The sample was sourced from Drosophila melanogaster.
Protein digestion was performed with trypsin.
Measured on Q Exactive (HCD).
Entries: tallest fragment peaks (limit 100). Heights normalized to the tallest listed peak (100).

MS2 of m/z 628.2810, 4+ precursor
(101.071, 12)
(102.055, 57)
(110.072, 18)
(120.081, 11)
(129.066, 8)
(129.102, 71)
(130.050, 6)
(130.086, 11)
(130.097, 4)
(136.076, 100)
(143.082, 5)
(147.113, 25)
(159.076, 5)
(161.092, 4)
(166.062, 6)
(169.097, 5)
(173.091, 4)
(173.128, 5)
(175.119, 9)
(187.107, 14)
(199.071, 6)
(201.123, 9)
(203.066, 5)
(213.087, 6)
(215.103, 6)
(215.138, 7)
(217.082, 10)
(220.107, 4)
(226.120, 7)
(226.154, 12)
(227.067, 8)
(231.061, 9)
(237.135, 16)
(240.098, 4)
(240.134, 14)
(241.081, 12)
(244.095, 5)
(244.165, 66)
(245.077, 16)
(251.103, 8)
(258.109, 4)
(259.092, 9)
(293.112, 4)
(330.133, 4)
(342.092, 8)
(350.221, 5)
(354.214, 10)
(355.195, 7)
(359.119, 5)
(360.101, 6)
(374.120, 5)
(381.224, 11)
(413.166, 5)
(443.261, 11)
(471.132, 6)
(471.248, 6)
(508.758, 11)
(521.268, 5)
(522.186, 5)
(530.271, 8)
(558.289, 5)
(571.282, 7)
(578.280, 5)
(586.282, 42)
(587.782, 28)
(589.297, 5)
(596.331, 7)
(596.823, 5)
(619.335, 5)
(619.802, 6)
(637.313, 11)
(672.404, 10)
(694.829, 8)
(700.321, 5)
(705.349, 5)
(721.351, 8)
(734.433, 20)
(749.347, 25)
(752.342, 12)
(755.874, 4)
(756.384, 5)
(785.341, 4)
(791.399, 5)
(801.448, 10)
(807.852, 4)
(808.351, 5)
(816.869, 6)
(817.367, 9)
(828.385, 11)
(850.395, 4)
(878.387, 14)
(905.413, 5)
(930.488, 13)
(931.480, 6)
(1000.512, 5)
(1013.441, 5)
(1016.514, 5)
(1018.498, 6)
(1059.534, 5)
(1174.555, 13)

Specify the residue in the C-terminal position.
Lysine (K).

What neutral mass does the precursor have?
Computed: 2509.095 Da. Method: (m/z − 1.00728) × 4.

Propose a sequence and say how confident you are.
KVGADDYEEDDVDEEETKAQPK [high, 99%]

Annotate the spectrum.
101.07: imm(Q), 102.06: imm(E), 129.07: int GA, 129.10: y1-H2O, 130.09: y1-NH3, 136.08: imm(Y), 147.11: y1, 187.11: int DV-CO, 203.07: int DD-CO, 215.10: int DV, 217.08: int ED-CO, 226.12: int QP, 226.15: y2-H2O, 227.07: int ED-H2O, 231.06: int DD, 241.08: int EE-H2O, 244.10: int GAD, 244.17: y2, 245.08: int ED, 259.09: int EE, 293.11: int YE, 342.09: int EDD-H2O, 354.21: y3-H2O, 355.20: y3-NH3, 359.12: int GADD, 360.10: int EDD, 374.12: int EED, 443.26: y4, 521.27: y9-H2O++, 530.27: y9++, 558.29: a6, 586.28: b6, 587.78: y10++, 637.31: y11++, 672.40: y6, 694.83: y12++, 721.35: a7, 749.35: b7, 752.34: y13++, 801.45: y7, 807.85: y14-H2O++, 808.35: y14-NH3++, 816.87: y14++, 817.37: y14++ iso1, 850.40: a8, 878.39: b8, 930.49: y8, 1059.53: y9, 1174.56: y10

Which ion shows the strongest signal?
The peak at m/z 136.076 is the ion imm(Y), which here means the immonium ion of tyrosine.

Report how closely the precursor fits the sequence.
Referenced to the computed m/z of 628.2818, the error is -1.2 ppm.